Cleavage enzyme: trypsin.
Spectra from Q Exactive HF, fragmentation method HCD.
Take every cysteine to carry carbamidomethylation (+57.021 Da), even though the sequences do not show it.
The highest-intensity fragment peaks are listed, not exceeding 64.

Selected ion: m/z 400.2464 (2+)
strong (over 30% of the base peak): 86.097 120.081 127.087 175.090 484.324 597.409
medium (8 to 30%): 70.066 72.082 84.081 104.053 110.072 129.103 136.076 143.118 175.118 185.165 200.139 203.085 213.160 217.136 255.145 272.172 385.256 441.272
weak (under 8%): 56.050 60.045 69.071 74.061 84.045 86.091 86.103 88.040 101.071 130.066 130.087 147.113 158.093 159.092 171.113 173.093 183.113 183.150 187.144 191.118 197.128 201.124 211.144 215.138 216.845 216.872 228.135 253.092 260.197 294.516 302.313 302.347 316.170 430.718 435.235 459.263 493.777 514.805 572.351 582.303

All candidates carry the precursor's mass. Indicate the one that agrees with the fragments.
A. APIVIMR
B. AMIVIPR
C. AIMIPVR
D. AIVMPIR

Pick B, AMIVIPR.

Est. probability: 0.99
Ion assignments:
70.07	Imm-P
72.08	Imm-V
86.10	Imm-L/I
104.05	Imm-M
158.09	y1-17
175.09	a2
175.12	y1
183.15	internal IP-28
185.17	internal IV-28
203.09	b2
211.14	internal IP
213.16	internal IV
255.15	y2-17
272.17	y2
316.17	b3
385.26	y3
484.32	y4
597.41	y5